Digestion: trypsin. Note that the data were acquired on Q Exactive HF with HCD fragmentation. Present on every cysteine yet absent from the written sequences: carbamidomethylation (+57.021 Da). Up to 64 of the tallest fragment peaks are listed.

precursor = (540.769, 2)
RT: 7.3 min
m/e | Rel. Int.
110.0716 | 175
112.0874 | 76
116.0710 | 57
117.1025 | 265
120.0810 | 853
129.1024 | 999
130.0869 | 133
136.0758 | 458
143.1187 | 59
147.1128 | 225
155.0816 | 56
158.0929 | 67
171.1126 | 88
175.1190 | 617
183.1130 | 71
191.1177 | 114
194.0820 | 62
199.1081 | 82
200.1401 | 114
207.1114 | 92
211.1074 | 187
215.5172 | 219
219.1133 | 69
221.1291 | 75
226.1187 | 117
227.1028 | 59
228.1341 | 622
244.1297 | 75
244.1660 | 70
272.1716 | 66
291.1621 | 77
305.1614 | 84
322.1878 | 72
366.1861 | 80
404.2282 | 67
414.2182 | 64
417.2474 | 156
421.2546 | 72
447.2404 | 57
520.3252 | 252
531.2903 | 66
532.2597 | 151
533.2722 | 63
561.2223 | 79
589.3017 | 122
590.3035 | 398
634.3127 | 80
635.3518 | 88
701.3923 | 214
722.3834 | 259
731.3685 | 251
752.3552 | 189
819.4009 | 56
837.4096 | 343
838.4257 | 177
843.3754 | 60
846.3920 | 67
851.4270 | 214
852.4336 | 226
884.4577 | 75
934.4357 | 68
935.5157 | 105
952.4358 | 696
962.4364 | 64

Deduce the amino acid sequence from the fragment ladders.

The precursor ion (m/z 540.769, charge 2+) has a neutral mass of 1079.523 Da.

Beginning at water plus a proton (19.018), read the y ions from the C-terminus:
y1 175.1190: +156.1012 = R
y2 322.1878: +147.0688 = F
y3 421.2546: +99.0668 = V
y4 520.3252: +99.0706 = V
y5 635.3518: +115.0266 = D
y6 722.3834: +87.0316 = S
y7 837.4096: +115.0262 = D
y8 952.4358: +115.0262 = D
Delta (MH+ - last y): 128.09 = K

The matched peptide is KDDSDVVFR, calculated mass 1079.525 Da.

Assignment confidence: 99%
Ions assigned: 112.0874 (immonium R-NH3) | 120.0810 (immonium F) | 158.0929 (y1-NH3) | 175.1190 (y1) | 226.1187 (b2-H2O) | 227.1028 (b2-NH3) | 244.1297 (b2) | 305.1614 (y2-NH3) | 322.1878 (y2) | 404.2282 (y3-NH3) | 421.2546 (y3) | 520.3252 (y4) | 532.2597 (precursor-NH3^2) | 635.3518 (y5) | 722.3834 (y6) | 819.4009 (y7-H2O) | 837.4096 (y7) | 934.4357 (y8-H2O) | 952.4358 (y8)